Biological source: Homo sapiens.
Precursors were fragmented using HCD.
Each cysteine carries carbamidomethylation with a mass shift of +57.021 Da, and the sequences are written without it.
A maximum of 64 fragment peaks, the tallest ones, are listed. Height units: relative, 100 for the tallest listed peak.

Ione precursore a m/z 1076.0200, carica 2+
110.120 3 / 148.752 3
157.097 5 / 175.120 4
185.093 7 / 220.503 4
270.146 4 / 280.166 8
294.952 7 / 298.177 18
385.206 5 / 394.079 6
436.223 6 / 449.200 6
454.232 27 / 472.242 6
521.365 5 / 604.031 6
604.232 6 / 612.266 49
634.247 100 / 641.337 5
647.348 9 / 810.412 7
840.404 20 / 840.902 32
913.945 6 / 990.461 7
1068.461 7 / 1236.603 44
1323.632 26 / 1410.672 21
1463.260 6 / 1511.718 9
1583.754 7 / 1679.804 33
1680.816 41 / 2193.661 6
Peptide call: SPLSSPATSSPSGNAYSSLANR
Confidence in the match: high
Close rivals: none
Modifications: none; Molecular formula: C89H143N27O35; Share of listed intensity explained: 57%; Bonds covered: 11 of 21; From protein: Aryl hydrocarbon receptor nuclear translocator 2 (ARNT2, Q9HBZ2); Species: Homo sapiens
Marked peaks:
175.120	y1
647.348	y6
810.412	y7
1236.603	y12
1323.632	y13
1410.672	y14
1511.718	y15
1679.804	y17
840.404	y17 2+
185.093	b2
298.177	b3
385.206	b4
472.242	b5
280.166	b3-H2O
454.232	b5-H2O
157.097	a2
270.146	int(PAT)
840.902	y17 2+ isotope
1680.816	y17 isotope